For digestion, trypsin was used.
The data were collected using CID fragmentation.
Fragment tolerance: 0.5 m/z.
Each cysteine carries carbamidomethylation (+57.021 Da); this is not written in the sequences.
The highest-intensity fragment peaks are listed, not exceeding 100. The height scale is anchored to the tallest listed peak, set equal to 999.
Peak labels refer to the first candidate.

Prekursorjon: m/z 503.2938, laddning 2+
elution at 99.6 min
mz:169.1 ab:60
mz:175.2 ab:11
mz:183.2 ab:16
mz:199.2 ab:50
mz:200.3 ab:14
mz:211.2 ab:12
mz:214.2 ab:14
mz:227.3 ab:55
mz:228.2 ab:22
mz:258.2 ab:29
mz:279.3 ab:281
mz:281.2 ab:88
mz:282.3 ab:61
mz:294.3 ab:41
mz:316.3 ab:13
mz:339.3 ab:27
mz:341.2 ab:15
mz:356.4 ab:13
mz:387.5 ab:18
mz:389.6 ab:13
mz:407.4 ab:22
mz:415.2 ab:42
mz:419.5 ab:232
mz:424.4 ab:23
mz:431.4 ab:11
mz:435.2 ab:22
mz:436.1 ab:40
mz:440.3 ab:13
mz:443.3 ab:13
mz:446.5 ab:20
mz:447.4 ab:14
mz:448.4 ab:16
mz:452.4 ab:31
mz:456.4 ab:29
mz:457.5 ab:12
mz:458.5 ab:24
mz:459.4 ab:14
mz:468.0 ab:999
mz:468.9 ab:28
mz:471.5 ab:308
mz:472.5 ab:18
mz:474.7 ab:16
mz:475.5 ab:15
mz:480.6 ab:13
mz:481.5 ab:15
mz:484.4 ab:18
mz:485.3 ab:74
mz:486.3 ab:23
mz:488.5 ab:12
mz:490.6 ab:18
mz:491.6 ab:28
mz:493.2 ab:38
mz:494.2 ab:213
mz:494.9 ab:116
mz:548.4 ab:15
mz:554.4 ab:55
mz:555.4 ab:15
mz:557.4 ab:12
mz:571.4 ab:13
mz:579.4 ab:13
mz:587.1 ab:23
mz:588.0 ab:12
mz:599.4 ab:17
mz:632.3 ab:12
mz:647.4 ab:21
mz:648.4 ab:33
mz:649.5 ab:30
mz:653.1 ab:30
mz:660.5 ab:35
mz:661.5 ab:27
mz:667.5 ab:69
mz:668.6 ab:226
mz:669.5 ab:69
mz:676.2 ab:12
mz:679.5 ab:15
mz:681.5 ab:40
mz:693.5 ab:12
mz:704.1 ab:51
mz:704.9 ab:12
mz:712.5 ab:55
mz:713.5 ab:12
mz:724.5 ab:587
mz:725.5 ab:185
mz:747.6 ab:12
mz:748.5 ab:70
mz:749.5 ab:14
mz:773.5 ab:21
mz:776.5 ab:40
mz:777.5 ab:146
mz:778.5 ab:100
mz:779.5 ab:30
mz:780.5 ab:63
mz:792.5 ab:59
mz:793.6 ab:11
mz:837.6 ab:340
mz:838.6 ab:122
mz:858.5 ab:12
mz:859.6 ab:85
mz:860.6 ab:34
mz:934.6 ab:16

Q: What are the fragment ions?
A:
mz,ion
169.1,b2
282.3,b3
294.3,y2
339.3,b4
407.4,y3
419.5,y7^2+
424.4,a5
452.4,b5
468.0,y8^2+
494.2,precursor-H2O^2+
554.4,y4
555.4,y4 M+1
667.5,y5
712.5,b7
713.5,b7 M+1
724.5,y6
725.5,y6 M+1
837.6,y7
838.6,y7 M+1
859.6,b8
860.6,b8 M+1

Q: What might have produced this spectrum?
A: APIGLM[Oxidation]LFK (99%)

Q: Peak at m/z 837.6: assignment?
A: The annotation at m/z 837.6 is y7, which stands for the last 7 residues (IGLMLFK), charge 1+.

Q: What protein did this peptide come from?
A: Calpain catalytic domain-containing protein (A0A8W8M7F7), residues 567 to 575; number of other genes with the same peptide: 2.

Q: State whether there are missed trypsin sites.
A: No missed sites.

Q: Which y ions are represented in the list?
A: y2, y3, y4, y5, y6, y7 and y8.